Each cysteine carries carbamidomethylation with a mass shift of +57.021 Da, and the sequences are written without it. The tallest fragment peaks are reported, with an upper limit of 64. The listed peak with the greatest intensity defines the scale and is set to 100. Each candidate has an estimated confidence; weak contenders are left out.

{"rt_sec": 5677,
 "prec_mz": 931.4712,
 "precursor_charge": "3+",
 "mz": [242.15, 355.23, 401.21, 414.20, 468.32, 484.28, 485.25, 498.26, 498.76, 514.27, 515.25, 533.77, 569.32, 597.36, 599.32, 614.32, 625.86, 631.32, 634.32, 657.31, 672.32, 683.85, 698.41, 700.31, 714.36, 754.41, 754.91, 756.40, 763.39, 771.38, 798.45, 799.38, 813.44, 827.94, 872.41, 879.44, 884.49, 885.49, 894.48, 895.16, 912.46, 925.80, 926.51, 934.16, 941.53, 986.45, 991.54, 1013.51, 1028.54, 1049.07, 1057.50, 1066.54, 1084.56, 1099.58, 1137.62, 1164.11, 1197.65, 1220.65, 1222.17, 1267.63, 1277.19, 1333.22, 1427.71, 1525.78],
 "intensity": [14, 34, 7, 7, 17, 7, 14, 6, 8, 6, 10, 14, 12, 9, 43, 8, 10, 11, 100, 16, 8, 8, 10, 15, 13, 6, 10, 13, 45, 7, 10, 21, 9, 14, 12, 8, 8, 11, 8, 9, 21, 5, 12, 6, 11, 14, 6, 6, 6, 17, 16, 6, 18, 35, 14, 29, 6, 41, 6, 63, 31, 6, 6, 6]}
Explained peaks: 485.25 is y(3) +YFR, 756.40 is y(6) +GTI, 986.45 is y(8) +DD, 1057.50 is y(9) +A, 1267.63 is y(11) +PI, 634.32 is y(11)(2+), 683.85 is y(12)(2+) +V, 700.31 is b(6), 799.38 is b(7) +V, 912.46 is b(8) +I, 1013.51 is b(9) +T, 1084.56 is b(10) +A, 1197.65 is b(11) +I, 1525.78 is b(14) +DNV, 1066.54 is b(10)-H2O, 672.32 is a(6), 771.38 is a(7), 925.80 is precursor-NH3(3+), 401.21 is int TAID, 414.20 is int AIDN
Leading candidate: VLQEDDVITAIDNVPIADDGTIYFR (confidence 99%)
Molecular formula: C124H194N30O43
Calculated monoisotopic mass: 2791.3916 Da
Peptide ends: one end was not made by the enzyme

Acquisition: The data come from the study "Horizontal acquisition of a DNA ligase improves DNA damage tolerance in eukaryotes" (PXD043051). Origin (species): Adineta vaga. The sample: material: whole animal soluble protein extract. Enzyme: trypsin. Which instrument? timsTOF Pro.